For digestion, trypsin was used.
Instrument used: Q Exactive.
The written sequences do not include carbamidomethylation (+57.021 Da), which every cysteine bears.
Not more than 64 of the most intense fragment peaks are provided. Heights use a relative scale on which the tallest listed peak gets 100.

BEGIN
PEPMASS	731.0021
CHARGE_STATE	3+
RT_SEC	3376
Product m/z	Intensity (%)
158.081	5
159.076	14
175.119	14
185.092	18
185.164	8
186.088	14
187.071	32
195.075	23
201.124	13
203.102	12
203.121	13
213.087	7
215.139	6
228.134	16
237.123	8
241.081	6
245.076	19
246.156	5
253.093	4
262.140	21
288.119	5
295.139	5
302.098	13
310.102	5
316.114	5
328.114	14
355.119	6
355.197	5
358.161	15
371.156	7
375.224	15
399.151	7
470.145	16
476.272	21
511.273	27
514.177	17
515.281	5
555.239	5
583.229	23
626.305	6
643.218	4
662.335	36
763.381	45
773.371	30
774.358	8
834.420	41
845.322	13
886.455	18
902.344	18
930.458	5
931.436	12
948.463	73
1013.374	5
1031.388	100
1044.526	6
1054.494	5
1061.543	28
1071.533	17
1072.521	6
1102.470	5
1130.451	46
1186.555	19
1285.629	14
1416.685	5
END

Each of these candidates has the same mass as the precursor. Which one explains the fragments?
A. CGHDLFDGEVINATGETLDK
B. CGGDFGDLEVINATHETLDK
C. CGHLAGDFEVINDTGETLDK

Which one? A, CGHDLFDGEVINATGETLDK.

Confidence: very high
Peaks accounted for:
| m/z | ion |
|---|---|
| 262.140 | y2 |
| 375.224 | y3 |
| 476.272 | y4 |
| 662.335 | y6 |
| 763.381 | y7 |
| 834.420 | y8 |
| 948.463 | y9 |
| 1061.543 | y10 |
| 355.119 | b3 |
| 470.145 | b4 |
| 583.229 | b5 |
| 845.322 | b7 |
| 902.344 | b8 |
| 1031.388 | b9 |
| 1130.451 | b10 |
| 930.458 | y9-H2O |
| 931.436 | y9-NH3 |
| 1044.526 | y10-NH3 |
| 1013.374 | b9-H2O |
| 159.076 | internal TG |
| 186.088 | internal NA |
| 187.071 | internal GE |
| 215.139 | internal TL |
| 228.134 | internal IN |
| 253.093 | internal HD |
| 288.119 | internal TGE |
| 302.098 | internal DGE |